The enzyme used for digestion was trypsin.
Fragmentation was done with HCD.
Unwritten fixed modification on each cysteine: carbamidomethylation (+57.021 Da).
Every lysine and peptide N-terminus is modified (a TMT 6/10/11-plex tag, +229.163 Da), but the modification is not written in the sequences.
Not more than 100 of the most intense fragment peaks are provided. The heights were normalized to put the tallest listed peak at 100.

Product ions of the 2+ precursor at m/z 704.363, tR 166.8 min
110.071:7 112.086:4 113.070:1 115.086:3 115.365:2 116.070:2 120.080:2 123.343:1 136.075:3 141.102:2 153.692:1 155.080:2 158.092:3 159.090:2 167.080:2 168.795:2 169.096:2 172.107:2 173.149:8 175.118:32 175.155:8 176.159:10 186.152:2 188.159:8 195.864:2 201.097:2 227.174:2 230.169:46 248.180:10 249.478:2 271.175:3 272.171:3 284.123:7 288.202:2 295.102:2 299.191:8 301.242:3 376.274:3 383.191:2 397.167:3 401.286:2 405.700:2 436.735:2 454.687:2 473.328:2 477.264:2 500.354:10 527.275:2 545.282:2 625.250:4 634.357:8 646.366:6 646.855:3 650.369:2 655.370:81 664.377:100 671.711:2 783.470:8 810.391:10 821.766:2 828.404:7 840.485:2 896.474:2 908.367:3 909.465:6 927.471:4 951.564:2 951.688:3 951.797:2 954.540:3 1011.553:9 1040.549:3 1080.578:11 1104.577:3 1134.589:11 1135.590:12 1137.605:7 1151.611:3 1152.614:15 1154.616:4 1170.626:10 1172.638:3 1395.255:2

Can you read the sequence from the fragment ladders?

The precursor is at m/z 704.363, its charge is 2+, and its neutral mass is 1406.711 Da.

y series, C-terminal end first, starting from the mass of water plus a proton (19.018):
y1 175.118: +156.100 = R
y2 288.202: +113.084 = L/I
y3 401.286: +113.084 = L/I
y4 500.354: +99.068 = V
y? 783.470: +283.116 = possibly P + W
y? 840.485: +57.015 = G
y? 954.540: +114.055 = maybe N, or G + G
y? 1011.553: +57.013 = G
Remaining mass between the last y ion and MH+: 396.17 = S(+79.97) with the terminal +229.16

b series read N-terminus first; origin at a proton (1.007):
b1 397.167: +396.160 = S(+79.97) with the terminal +229.16
b? 625.250: +228.083 = possibly M + P, or N + N
b? 908.367: +283.117 = possibly P + W

Together the steps give S[Phospho]G<114.055>G<283.117>VLLR, with each open stretch written as its mass. Each L may be isoleucine.

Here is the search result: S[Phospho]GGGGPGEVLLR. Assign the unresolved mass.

GG accounts for the 114.055 gap (calc. 114.043).
PGE accounts for the 283.117 gap (calc. 283.117).
Peptide mass: 1406.712 Da (calculated).

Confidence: 0.99
Annotation:
mz,ion
112.086,imm(R-NH3)
158.092,y1-NH3
175.118,y1
230.169,tag ion
271.175,y2-NH3
284.123,int(PGE)
288.202,y2
383.191,int(PGEV)
397.167,b1
401.286,y3
500.354,y4
527.275,b5-H3PO4
625.250,b5
655.370,p-H3PO4²⁺
783.470,y7
810.391,b8-H3PO4
840.485,y8
908.367,b8
909.465,b9-H3PO4
954.540,y10
1011.553,y11